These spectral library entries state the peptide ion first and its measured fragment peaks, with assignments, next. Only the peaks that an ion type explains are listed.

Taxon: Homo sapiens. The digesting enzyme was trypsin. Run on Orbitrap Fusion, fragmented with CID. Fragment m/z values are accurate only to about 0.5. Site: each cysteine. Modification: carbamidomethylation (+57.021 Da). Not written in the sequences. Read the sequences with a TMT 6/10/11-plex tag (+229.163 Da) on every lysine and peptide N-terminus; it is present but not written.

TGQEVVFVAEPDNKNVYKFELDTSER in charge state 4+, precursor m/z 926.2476
	645.44:0.200 (b10^2 or b4)
	720.35:0.066 (y6)
	734.83:0.842 (y14^3)
	744.40:0.223 (b5)
	745.60:0.105 (b5 isotope)
	843.22:0.359 (b6)
	848.11:0.122 (y17^3)
	987.26:0.158 (b14^2)
	990.31:0.170 (b7)
	991.39:0.105 (b7 isotope)
	1071.33:1.000 (b8-H2O or b22^3)
	1089.44:0.153 (b8)
	1101.52:0.216 (y14^2)
	1158.74:0.188 (y15^2)
	1160.37:0.075 (b9)
	1161.43:0.064 (b9 isotope)
	1176.99:0.551 (b25^3)
	1271.70:0.116 (y17^2)
	1289.46:0.202 (b10)
	1290.47:0.179 (b10 isotope)
	1307.35:0.272 (y18^2)
Certainty: 99%

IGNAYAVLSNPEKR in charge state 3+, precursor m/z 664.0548
	266.89:0.273 (y2^2)
	343.33:0.097 (b1)
	532.41:0.128 (y2)
	585.35:0.324 (b4)
	586.67:0.283 (y8^2)
	622.07:0.238 (y9^2)
	644.27:0.411 (y3-NH3)
	658.27:0.183 (p-H2O^3)
	703.47:0.137 (y10^2)
	739.19:0.212 (y11^2)
	741.46:0.233 (y4-NH3)
	748.30:0.226 (b5)
	758.40:0.248 (y4)
	759.46:0.099 (y4 isotope)
	796.18:0.173 (y12^2)
	819.32:0.488 (b6)
	820.38:0.258 (b6 isotope)
	824.73:1.000 (y13^2)
	872.37:0.111 (y5)
	959.31:0.189 (y6)
	960.29:0.145 (y6 isotope)
Certainty: 99%

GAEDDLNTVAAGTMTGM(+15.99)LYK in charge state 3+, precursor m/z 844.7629
	376.28:0.777 (y1)
	377.23:0.210 (y1 isotope)
	539.34:0.825 (y2)
	608.20:0.364 (b10^2)
	643.78:0.239 (b11^2)
	652.35:0.314 (y3)
	659.54:0.144 (y10^2)
	663.20:0.115 (b12-H2O^2)
	799.29:0.305 (y4)
	830.06:1.000 (b6)
	856.22:0.450 (y5)
	944.18:0.128 (b7)
	957.22:0.543 (y6)
	988.43:0.187 (b18-H2O^2)
	997.51:0.252 (b18^2)
	1045.18:0.133 (b8)
	1144.23:0.427 (b9)
	1215.29:0.334 (b10)
	1229.36:0.134 (y9-NH3)
	1286.35:0.252 (b11)
Certainty: 95%
Also possible: GAEDDLNTVAAGTM(+15.99)TGMLYK 5%

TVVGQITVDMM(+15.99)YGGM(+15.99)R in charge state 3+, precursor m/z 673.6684
	430.33:0.101 (b2)
	436.30:0.352 (y4)
	464.95:0.584 (b7^2)
	496.59:0.088 (y8^2)
	505.47:1.000 (b8-H2O^2)
	514.66:0.157 (b8^2)
	529.40:0.240 (b3)
	546.33:0.212 (y9^2)
	572.00:0.276 (b9^2)
	586.42:0.112 (b4)
	596.87:0.328 (y10^2)
	599.31:0.552 (y5)
	600.41:0.120 (y5 isotope)
	637.77:0.430 (b10^2)
	711.11:0.536 (b11^2)
	714.35:0.471 (b5)
	715.48:0.080 (b5 isotope)
	746.20:0.296 (y6)
	747.18:0.090 (y6 isotope)
	792.43:0.239 (b12^2)
	827.30:0.448 (b6)
	828.48:0.111 (b6 isotope)
	877.10:0.218 (y7)
	878.21:0.083 (y7 isotope)
	910.56:0.193 (b7-H2O)
	928.37:0.158 (b7)
	992.12:0.697 (y8)
	993.24:0.260 (y8 isotope)
	1091.18:0.164 (y9)
	1192.24:0.154 (y10)
Certainty: 90%
Also possible: TVVGQITVDM(+15.99)MYGGM(+15.99)R 10%